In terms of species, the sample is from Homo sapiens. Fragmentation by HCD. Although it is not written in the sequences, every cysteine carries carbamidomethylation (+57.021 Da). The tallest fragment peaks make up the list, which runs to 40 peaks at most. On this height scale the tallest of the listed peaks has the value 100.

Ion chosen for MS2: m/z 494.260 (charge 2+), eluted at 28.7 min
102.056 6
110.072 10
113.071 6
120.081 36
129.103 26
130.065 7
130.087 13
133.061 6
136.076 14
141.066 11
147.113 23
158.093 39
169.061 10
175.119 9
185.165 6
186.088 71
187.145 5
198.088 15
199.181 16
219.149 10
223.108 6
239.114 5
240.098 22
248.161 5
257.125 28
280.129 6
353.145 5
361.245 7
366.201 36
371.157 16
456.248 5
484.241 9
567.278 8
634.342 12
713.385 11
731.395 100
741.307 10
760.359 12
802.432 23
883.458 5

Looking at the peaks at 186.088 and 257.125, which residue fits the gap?
Between the peaks lies a gap of 71.037, matching alanine (A), for which the residue mass is 71.037.

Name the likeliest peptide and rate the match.
- NAAPGTDLTK | 0.99

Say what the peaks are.
129.103 -> y1-H2O, 130.087 -> y1-NH3, 147.113 -> y1, 158.093 -> a2, 169.061 -> b2-NH3, 186.088 -> b2, 239.114 -> b3-H2O, 240.098 -> b3-NH3, 248.161 -> y2, 257.125 -> b3, 361.245 -> y3, 366.201 -> y7^2, 371.157 -> int. PGTD, 484.241 -> int. PGTDL, 634.342 -> y6, 713.385 -> y7-H2O, 731.395 -> y7, 802.432 -> y8

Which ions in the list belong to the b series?
b2 and b3.

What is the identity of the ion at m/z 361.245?
The ion observed at m/z 361.245 is y3. It represents the last 3 residues (LTK), charge 1+.

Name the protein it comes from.
Keratin, type I cytoskeletal 24 (KRT24, Q2M2I5), residues 303 to 312.